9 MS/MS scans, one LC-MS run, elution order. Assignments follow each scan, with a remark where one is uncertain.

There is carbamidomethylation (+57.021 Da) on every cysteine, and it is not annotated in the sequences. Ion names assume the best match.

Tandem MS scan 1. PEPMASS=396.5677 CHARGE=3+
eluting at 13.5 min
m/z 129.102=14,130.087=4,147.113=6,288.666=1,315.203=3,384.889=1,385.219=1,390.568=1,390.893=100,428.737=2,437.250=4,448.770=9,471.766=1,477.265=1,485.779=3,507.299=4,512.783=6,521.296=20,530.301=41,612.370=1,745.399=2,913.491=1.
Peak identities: y1 147.113, y3 315.203, y6 612.370, y8 2+ 448.770, y9 2+ 530.301, b4 2+ 288.666, b7 2+ 437.250, b8 2+ 485.779, b9 2+ 521.296, y1-H2O 129.102, y1-NH3 130.087, b7-NH3 2+ 428.737, b8-NH3 2+ 477.265, b9-NH3 2+ 512.783, parent-H2O 3+ 390.568, parent-NH3 3+ 390.893
Best hit: KYQRPTVPAK
How sure: 99%
Runners-up: nothing close

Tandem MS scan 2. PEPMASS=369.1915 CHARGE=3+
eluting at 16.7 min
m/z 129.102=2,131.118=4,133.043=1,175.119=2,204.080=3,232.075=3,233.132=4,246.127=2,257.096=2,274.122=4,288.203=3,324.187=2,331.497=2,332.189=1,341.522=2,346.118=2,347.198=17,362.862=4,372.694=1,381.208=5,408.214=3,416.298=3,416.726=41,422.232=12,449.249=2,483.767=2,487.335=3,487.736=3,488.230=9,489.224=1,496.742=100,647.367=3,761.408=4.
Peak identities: y1 175.119, y2 288.203, y3 416.298, y4 487.335, y5 647.367, y5 2+ 324.187, y6 761.408, y6 2+ 381.208, y7 2+ 416.726, y8 2+ 496.742, y8 3+ 331.497, b2 274.122, y6-NH3 2+ 372.694, y7-NH3 2+ 408.214, y8-NH3 2+ 488.230, a2 246.127, int. CA-CO 204.080, int. CA 232.075, int. CAN 346.118, imm C(cam) 133.043
Best hit: ICANCAKLR
How sure: 99%
Runners-up: nothing close

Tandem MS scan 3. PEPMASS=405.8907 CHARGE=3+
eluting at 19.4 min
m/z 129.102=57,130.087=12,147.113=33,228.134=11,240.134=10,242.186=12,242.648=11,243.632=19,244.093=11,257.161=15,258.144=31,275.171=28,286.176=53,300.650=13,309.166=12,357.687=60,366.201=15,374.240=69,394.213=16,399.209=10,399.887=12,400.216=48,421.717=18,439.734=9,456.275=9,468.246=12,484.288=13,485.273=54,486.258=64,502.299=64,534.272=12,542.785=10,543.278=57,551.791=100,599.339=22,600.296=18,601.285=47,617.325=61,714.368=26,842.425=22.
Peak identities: y1 147.113, y2 275.171, y3 374.240, y4 502.299, y5 617.325, y5 2+ 309.166, y9 2+ 551.791, b2 242.186, b4 486.258, b4 2+ 243.632, b5 599.339, b6 714.368, b6 2+ 357.687, b7 842.425, b7 2+ 421.717, y1-H2O 129.102, y1-NH3 130.087, y2-H2O 257.161, y2-NH3 258.144, y4-H2O 484.288, y4-NH3 485.273, y5-NH3 600.296, y5-NH3 2+ 300.650, y9-H2O 2+ 542.785, y9-NH3 2+ 543.278, b4-H2O 468.246, parent-H2O 3+ 399.887, parent-NH3 3+ 400.216, int. QV 228.134, int. DQ 244.093
Best hit: IKEDLDQVQK
How sure: 99%
Runners-up: nothing close

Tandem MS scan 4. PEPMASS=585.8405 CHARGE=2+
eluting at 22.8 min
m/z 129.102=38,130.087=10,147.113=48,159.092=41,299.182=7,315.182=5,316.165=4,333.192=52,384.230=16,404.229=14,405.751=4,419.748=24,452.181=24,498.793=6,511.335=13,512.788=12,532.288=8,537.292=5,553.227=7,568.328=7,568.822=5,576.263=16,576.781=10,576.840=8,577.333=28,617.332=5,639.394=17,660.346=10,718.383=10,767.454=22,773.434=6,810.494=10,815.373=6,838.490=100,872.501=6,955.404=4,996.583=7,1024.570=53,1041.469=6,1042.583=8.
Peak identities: y1 147.113, y2 333.192, y3 404.229, y4 532.288, y5 660.346, y6 773.434, y7 872.501, b3 299.182, b5 511.335, b6 639.394, b7 767.454, b7 2+ 384.230, b8 838.490, b8 2+ 419.748, b9 1024.570, b9 2+ 512.788, y1-H2O 129.102, y1-NH3 130.087, y2-H2O 315.182, y2-NH3 316.165, a8 810.494, parent-H2O 2+ 576.840, parent-NH3 2+ 577.333, imm W 159.092
Best hit: AARVIQQAWK
How sure: 99%
Runners-up: nothing close

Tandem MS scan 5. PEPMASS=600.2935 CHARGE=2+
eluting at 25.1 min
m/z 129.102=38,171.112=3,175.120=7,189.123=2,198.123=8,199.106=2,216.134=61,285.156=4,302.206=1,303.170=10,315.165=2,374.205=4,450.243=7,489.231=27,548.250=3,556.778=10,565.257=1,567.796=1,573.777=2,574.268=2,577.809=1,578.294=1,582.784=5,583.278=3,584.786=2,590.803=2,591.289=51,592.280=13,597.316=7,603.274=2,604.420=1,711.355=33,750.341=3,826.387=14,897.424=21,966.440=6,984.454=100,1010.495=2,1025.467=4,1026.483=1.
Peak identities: y1 175.120, y3 450.243, y4 597.316, y5 711.355, y6 826.387, y8 984.454, y9 2+ 556.778, b2 216.134, b3 303.170, b4 374.205, b5 489.231, b6 603.274, b7 750.341, b8 897.424, b9 1025.467, y8-H2O 966.440, b2-H2O 198.123, b2-NH3 199.106, b3-H2O 285.156, parent-H2O 2+ 591.289
Best hit: SKSADNFFQR
How sure: 99%
Runners-up: nothing close

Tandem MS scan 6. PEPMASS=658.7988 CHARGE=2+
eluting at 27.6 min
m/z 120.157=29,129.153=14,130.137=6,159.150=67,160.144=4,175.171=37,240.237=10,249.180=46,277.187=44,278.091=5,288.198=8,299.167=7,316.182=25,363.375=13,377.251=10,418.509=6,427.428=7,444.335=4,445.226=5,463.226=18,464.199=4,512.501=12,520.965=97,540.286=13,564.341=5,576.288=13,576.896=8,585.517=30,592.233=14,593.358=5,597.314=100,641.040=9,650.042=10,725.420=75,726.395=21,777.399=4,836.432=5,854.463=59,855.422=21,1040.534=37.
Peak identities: b4 592.233
Best hit: FEWEKGYSDR
How sure: 60%
Runners-up: nothing close

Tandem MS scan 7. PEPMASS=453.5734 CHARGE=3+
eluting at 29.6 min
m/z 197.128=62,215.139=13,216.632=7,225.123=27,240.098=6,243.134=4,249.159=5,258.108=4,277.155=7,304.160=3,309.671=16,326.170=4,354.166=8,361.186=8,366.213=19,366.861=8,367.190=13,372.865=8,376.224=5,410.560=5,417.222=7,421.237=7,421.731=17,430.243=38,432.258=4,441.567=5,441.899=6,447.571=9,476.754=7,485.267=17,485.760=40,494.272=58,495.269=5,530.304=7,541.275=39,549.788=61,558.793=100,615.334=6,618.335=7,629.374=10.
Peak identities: y2 304.160, y3 432.258, y3 2+ 216.632, y4 618.335, y4 2+ 309.671, y5 2+ 366.213, y6 2+ 430.243, y7 2+ 494.272, y8 2+ 558.793, y8 3+ 372.865, y9 2+ 615.334, y9 3+ 410.560, b2 243.134, y6-H2O 2+ 421.237, y6-NH3 2+ 421.731, y7-H2O 2+ 485.267, y7-NH3 2+ 485.760, y8-H2O 2+ 549.788, b2-H2O 225.123, b3-H2O 354.166, a2 215.139, parent-H2O 3+ 447.571, int. EQ-H2O 240.098, int. EQ 258.108
Best hit: ELEQQIWKER
How sure: 99%
Runners-up: nothing close

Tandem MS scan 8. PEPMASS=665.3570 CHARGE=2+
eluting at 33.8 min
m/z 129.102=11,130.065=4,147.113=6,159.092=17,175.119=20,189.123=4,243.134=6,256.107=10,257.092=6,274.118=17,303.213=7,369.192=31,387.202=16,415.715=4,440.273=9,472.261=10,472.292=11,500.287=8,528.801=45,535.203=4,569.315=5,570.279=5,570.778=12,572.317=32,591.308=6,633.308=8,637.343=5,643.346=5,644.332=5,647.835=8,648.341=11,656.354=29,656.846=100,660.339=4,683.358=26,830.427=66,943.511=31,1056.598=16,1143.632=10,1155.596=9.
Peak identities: y1 175.119, y2 303.213, y3 440.273, y4 569.315, y5 683.358, y6 830.427, y6 2+ 415.715, y7 943.511, y7 2+ 472.261, y8 1056.598, y8 2+ 528.801, y9 1143.632, y9 2+ 572.317, b2 274.118, b3 387.202, b4 500.287, b9 1155.596, b2-H2O 256.107, b3-H2O 369.192, a4 472.292, parent-H2O 2+ 656.354, parent-NH3 2+ 656.846, imm W 159.092
Best hit: WSLIFNEHKR
How sure: 99%
Runners-up: nothing close

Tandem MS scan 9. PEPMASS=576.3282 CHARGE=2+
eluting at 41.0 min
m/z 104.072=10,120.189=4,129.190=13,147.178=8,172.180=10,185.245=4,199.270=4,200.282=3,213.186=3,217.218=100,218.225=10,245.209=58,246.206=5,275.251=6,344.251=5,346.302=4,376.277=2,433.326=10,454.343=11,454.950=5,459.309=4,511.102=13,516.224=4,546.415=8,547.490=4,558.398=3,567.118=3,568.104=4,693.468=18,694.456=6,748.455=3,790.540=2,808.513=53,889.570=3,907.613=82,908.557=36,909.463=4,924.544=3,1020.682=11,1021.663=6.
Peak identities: none
Best hit: MLVDFLSAKK
How sure: 60%
Runners-up: nothing close

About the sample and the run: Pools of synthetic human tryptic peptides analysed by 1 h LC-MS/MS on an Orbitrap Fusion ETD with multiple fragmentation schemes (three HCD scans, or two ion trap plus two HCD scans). Recorded for this sample: run type: standard. Dissociation method: HCD. No biological sample was used; the peptides were synthesised.